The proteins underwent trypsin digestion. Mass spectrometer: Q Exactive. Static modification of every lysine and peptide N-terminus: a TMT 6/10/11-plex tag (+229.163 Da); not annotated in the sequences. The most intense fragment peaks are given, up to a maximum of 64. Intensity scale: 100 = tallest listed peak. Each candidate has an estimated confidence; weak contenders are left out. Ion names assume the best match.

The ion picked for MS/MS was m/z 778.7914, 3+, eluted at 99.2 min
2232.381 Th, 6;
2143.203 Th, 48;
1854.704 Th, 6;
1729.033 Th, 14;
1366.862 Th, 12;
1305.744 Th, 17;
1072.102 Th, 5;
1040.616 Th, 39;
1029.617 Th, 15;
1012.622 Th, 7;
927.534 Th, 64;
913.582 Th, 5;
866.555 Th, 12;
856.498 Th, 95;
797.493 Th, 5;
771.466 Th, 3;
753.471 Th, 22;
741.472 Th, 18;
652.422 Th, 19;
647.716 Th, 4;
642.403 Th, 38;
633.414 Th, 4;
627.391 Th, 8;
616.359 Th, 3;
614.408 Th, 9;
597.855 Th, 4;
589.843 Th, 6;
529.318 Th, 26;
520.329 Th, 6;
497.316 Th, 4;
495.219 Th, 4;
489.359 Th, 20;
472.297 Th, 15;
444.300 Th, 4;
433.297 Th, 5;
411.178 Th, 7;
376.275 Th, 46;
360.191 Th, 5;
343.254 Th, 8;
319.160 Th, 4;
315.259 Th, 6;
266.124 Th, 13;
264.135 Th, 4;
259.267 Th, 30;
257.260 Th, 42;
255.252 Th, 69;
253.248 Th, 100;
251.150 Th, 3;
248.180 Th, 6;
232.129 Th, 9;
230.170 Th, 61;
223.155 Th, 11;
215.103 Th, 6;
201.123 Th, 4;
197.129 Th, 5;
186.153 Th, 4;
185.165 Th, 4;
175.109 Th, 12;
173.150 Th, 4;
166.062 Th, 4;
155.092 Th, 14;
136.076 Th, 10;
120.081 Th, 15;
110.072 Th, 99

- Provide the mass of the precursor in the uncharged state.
  Multiplying (m/z − 1.00728) by 3 gives a neutral mass of 2333.352 Da.

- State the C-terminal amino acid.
  Lysine, symbol K.

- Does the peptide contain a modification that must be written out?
  No.

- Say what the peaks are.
  376.275 y1 +K | 489.359 y2 +L | 652.422 y3 +Y | 753.471 y4 +T | 866.555 y5 +L | 1029.617 y6 +Y | 343.254 b1 +L | 472.297 b2 +E | 529.318 b3 +G | 642.403 b4 +I | 741.472 b5 +V | 856.498 b6 +D | 927.534 b7 +A | 1040.616 b8 +I | 1305.744 b10 +HQ | 315.259 a1 | 444.300 a2 | 614.408 a4 | 1012.622 a8 | 215.103 internal VD | 223.155 internal IH-CO | 251.150 internal IH | 266.124 internal HQ | 110.072 immonium H | 136.076 immonium Y | 230.170 whole tag

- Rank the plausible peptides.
  LEGIVDAIHQYLTYLK
Conf.: very high

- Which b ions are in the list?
  b1, b2, b3, b4, b5, b6, b7, b8 and b10.

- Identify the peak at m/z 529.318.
  Peak at m/z 529.318, assigned b3: the first 3 residues (LEG), charge 1+.

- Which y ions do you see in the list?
  y1, y2, y3, y4, y5 and y6.

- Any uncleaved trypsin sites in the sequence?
  None were missed.